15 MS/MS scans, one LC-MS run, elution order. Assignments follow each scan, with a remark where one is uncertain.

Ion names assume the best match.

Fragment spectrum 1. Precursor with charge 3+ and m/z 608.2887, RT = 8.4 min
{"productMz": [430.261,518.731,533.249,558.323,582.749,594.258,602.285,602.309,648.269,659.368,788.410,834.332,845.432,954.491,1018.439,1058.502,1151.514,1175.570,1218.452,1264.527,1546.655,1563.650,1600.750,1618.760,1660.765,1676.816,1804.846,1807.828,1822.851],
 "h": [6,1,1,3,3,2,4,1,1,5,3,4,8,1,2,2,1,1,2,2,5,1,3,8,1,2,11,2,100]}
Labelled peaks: nothing assigned
Peptide call: no reliable match

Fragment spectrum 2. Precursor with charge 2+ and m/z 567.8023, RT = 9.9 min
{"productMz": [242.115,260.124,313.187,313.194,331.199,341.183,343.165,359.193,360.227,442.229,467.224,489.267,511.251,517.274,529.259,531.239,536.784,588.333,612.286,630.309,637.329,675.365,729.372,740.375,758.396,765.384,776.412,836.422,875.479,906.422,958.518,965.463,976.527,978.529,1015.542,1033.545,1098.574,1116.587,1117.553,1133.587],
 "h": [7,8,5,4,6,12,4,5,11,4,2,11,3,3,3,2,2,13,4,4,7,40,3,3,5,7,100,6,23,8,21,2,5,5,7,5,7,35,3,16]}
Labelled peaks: nothing assigned
Peptide call: not identified

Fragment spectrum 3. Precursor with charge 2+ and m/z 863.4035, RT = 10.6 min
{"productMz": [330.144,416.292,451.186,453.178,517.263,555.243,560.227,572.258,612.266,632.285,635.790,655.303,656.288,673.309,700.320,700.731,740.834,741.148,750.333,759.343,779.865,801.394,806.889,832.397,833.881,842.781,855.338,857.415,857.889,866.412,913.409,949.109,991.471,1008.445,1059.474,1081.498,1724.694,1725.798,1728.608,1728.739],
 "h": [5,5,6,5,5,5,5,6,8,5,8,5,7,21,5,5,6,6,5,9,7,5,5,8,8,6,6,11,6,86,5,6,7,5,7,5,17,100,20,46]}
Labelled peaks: nothing assigned
Peptide call: unidentified

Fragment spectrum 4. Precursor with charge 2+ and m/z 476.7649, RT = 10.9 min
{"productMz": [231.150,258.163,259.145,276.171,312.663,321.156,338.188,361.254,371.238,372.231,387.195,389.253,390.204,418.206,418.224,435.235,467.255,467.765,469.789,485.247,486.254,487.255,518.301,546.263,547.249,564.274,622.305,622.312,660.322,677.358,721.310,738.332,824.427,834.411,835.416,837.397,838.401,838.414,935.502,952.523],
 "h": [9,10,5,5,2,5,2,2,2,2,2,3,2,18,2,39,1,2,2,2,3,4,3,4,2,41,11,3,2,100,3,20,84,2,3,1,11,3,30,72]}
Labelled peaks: 677.358 [y5] | 824.427 [y6] | 952.523 [parent] | 564.274 [y4] | 435.235 [y3] | 418.206 [y3-NH3] | 258.163 [b2-H2O] | 321.156 [y2-NH3] | 276.171 [b2] | 259.145 [b2-NH3] | 546.263 [y4-H2O] | 487.255 [int. FIEP] | 518.301 [b4] | 389.253 [b3] | 390.204 [int. FIE] | 547.249 [y4-NH3] | 361.254 [a3] | 338.188 [y2] | 467.765 [parent-H2O(2+)] | 660.322 [y5-NH3] | 372.231 [b3-NH3] | 371.238 [b3-H2O]
Peptide call: KFIEPYR (probable, 95%)

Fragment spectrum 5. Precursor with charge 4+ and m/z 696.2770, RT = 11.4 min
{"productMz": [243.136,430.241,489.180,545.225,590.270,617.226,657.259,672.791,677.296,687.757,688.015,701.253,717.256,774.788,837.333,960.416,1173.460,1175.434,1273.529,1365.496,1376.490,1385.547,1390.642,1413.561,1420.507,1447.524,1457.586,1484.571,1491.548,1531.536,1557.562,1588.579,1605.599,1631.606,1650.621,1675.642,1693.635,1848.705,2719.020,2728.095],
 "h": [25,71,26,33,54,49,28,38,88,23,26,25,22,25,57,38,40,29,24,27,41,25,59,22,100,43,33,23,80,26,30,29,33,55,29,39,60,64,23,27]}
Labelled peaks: nothing assigned
Peptide call: none found

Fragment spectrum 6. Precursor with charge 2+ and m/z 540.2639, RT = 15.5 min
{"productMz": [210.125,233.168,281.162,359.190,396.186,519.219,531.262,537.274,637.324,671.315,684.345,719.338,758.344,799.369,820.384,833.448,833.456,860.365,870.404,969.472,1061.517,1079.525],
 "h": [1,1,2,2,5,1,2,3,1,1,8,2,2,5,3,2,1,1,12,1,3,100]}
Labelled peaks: nothing assigned
Peptide call: no peptide assigned

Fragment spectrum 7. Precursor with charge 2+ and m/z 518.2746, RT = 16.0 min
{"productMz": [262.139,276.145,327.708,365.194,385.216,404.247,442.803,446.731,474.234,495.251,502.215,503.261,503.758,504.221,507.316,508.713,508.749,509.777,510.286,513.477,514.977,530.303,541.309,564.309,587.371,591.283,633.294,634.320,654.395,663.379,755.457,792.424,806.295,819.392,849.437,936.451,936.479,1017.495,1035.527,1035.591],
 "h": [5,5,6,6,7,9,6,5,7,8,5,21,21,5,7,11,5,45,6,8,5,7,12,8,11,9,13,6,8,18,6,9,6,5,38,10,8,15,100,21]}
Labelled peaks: 849.437 [y7] | 663.379 [y5] | 792.424 [y6] | 564.309 [y4] | 936.479 [y8]
Peptide call: VSGEVEIFR (probable, 95%)

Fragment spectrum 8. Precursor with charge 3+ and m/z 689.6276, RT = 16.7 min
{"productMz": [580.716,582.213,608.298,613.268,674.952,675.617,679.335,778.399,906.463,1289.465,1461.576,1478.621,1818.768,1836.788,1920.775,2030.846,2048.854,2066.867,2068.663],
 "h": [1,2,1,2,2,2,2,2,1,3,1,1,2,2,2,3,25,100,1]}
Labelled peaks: nothing assigned
Peptide call: not identified

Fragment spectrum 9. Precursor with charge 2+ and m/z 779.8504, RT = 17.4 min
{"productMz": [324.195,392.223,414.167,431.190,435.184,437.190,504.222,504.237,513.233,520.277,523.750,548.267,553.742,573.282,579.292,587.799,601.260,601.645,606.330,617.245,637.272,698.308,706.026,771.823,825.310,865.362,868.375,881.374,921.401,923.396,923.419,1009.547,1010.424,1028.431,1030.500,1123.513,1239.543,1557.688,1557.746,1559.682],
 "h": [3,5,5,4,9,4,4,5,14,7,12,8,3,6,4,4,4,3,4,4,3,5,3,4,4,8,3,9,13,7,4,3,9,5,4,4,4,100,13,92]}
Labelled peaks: nothing assigned
Peptide call: unknown

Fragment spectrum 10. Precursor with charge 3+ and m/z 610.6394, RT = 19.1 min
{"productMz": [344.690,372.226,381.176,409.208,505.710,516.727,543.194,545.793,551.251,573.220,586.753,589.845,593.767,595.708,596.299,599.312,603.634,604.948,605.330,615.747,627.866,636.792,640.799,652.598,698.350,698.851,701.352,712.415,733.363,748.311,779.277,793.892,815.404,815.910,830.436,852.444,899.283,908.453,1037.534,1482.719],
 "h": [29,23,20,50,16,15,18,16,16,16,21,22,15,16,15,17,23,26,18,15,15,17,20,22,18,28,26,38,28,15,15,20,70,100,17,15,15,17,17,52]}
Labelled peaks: 815.910 [y14(2+)+i] | 815.404 [y14(2+)] | 1482.719 [y13] | 409.208 [y3] | 698.851 [y12(2+)+i] | 733.363 [y13-NH3(2+)] | 698.350 [y12(2+)]
Peptide call: SLFSGTKEESLIEFDK (likely, 65%)

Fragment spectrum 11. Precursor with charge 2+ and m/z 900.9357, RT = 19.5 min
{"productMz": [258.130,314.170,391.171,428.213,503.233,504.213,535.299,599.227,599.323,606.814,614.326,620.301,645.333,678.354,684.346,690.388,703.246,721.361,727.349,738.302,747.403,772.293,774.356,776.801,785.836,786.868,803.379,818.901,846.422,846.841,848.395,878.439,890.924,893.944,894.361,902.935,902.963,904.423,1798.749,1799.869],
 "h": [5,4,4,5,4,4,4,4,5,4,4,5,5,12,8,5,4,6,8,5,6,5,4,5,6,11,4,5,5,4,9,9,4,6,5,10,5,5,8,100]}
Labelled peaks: 678.354 [y5] | 786.868 [y14(2+)] | 721.361 [y13(2+)] | 738.302 [b7]
Peptide call: IDMSAGYSQGIFLDQR (possible, 60%)

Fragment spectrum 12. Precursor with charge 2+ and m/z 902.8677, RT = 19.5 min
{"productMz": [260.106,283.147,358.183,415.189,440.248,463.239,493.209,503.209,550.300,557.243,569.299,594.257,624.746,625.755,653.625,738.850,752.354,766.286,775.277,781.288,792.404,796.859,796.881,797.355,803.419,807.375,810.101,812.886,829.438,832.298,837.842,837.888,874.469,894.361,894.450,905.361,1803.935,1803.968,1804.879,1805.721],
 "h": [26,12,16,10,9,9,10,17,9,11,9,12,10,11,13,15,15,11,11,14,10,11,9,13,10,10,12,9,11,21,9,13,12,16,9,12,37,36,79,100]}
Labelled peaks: nothing assigned
Peptide call: unassigned

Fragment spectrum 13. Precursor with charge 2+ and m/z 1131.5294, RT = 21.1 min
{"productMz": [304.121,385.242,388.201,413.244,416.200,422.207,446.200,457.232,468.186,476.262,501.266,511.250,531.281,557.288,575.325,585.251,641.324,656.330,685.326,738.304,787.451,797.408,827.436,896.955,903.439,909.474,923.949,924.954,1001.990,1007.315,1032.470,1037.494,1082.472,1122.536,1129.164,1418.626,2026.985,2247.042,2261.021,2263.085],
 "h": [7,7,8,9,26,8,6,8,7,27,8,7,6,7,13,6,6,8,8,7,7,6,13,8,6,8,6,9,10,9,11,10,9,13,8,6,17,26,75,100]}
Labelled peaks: nothing assigned
Peptide call: no peptide assigned

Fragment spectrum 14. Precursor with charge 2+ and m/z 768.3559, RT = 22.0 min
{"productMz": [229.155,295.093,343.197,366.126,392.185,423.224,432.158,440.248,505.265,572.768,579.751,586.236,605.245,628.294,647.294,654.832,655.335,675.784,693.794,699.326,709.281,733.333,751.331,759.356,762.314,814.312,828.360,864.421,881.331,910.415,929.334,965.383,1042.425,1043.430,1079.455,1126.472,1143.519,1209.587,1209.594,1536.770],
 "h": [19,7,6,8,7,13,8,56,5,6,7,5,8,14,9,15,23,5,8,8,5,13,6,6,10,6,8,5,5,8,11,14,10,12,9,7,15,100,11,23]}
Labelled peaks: nothing assigned
Peptide call: no confident match

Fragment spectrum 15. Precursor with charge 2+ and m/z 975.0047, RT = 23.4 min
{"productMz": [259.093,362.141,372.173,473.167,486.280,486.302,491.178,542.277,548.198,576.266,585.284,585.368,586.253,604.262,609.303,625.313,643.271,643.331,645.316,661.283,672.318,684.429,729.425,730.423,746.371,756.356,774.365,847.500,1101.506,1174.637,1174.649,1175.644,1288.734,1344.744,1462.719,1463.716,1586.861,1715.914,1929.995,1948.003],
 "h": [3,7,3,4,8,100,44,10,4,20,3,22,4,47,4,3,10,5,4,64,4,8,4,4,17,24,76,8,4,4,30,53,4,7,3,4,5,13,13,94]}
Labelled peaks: nothing assigned
Peptide call: unassigned
A peptide near this m/z would explain some peaks: TMEEIGLPTEYVVPLTR (2+), giving 362.141 [b3] | 486.302 [y4] | 491.178 [b4] | 585.368 [y5] | 604.262 [b5] | 661.283 [b6] | 774.365 [b7] | 847.500 [y7] | 1101.506 [b10] | 1174.649 [y10] | 1344.744 [y12] | 1462.719 [b13] | 1715.914 [y15]

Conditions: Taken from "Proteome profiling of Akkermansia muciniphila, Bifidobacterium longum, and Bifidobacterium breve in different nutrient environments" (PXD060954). The specimen is from Akkermansia muciniphila ATCC BAA-835. Sample details: strain: ATCC BAA-835; treatment: monoculture; medium: BHI base medium; material: cell pellet; time: 24 h. The peptides result from digestion with trypsin. Tandem mass spectra were obtained on timsTOF Pro.